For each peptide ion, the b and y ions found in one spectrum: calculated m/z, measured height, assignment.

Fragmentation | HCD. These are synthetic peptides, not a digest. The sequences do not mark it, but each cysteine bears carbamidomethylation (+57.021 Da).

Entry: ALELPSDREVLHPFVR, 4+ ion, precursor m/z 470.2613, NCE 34
(175.119,90) <y1>
(185.128,170) <b2>
(259.658,170) <y4^2>
(274.187,30) <y2>
(314.171,40) <b3>
(328.187,60) <y5^2>
(384.893,20) <y9^3>
(421.256,80) <y3>
(452.246,10) <y11^3>
(454.245,40) <b12^3>
(484.597,390) <y12^3>
(518.309,719) <y4>
(522.291,90) <y13^3>
(565.306,30) <y14^3>
(576.835,80) <y9^2>
(634.349,20) <y10^2>
(655.367,90) <y5>
(677.865,100) <y11^2>
(726.391,999) <y12^2>
(768.452,30) <y6>
(782.933,60) <y13^2>
(847.455,20) <y14^2>

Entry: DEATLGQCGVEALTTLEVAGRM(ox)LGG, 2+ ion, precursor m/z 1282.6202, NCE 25
(393.180,150) <y4>
(417.162,230) <b4>
(530.246,220) <b5>
(549.281,110) <y5>
(587.267,150) <b6>
(606.303,949) <y6>
(677.340,999) <y7>
(715.326,270) <b7>
(776.408,529) <y8>
(875.356,240) <b8>
(905.451,749) <y9>
(932.378,100) <b9>
(1018.001,260) <y20^2>
(1031.446,280) <b10>
(1074.543,100) <y21^2>
(1119.583,360) <y11>
(1220.630,490) <y12>
(1231.526,150) <b12>
(1333.714,200) <y13>
(1344.610,150) <b13>
(1404.752,130) <y14>

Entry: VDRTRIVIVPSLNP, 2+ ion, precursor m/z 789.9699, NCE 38
(116.071,639) <y1>
(230.114,310) <y2>
(371.204,110) <b3>
(420.756,300) <b7^2>
(430.230,60) <y4>
(477.298,470) <b8^2>
(526.832,639) <b9^2>
(527.282,210) <y5>
(575.359,270) <b10^2>
(604.872,509) <y11^2>
(618.875,999) <b11^2>
(628.353,60) <b5>
(675.417,370) <b12^2>
(682.922,300) <y12^2>
(732.438,949) <b13^2>
(741.437,859) <b6>
(953.589,80) <b8>
(1052.657,240) <b9>
(1349.826,100) <b12>

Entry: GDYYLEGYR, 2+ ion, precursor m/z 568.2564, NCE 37
(173.056,60) <b2>
(175.119,270) <y1>
(336.119,200) <b3>
(338.182,50) <y2>
(395.204,509) <y3>
(499.182,10) <b4>
(524.246,579) <y4>
(637.330,999) <y5>
(800.394,669) <y6>
(963.457,110) <y7>

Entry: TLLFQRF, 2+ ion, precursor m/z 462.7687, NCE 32
(166.086,90) <y1>
(215.139,290) <b2>
(322.187,30) <y2>
(450.246,190) <y3>
(597.314,559) <y4>
(710.398,999) <y5>

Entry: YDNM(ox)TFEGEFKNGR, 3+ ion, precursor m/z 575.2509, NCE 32
(175.119,140) <y1>
(232.140,180) <y2>
(237.643,60) <y4^2>
(279.098,470) <b2>
(311.177,320) <y5^2>
(346.183,599) <y3>
(375.698,10) <y6^2>
(393.140,200) <b3>
(404.209,470) <y7^2>
(468.730,320) <y8^2>
(474.278,400) <y4>
(540.176,60) <b4>
(542.265,799) <y9^2>
(592.788,779) <y10^2>
(621.347,589) <y5>
(641.224,30) <b5>
(666.306,260) <y11^2>
(723.328,350) <y12^2>
(750.389,160) <y6>
(780.841,410) <y13^2>
(807.411,999) <y7>
(936.453,659) <y8>
(1083.522,440) <y9>
(1184.569,300) <y10>

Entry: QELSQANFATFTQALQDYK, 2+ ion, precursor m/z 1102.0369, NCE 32
(147.113,220) <y1>
(258.108,999) <b2>
(310.176,739) <y2>
(371.193,699) <b3>
(425.203,460) <y3>
(458.225,200) <b4>
(553.262,619) <y4>
(586.283,90) <b5>
(657.320,210) <b6>
(666.346,619) <y5>
(737.383,739) <y6>
(865.441,290) <y7>
(873.428,50) <y15^2>
(918.432,60) <b8>
(966.489,699) <y8>
(989.469,40) <b9>
(1113.557,579) <y9>
(1214.605,759) <y10>
(1237.585,50) <b11>
(1285.642,809) <y11>
(1432.711,410) <y12>
(1546.754,430) <y13>
(1617.791,390) <y14>
(1745.849,60) <y15>
(1832.881,160) <y16>
(1945.965,40) <y17>

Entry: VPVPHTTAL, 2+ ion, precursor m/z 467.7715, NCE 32
(132.102,210) <y1>
(197.128,480) <b2>
(203.139,160) <y2>
(296.197,30) <b3>
(304.187,20) <y3>
(316.182,20) <b6^2>
(366.706,20) <b7^2>
(405.234,30) <y4>
(418.237,370) <y8^2>
(530.309,20) <b5>
(542.293,130) <y5>
(639.346,999) <y6>
(732.404,20) <b7>
(738.414,150) <y7>
(803.441,30) <b8>
(835.467,150) <y8>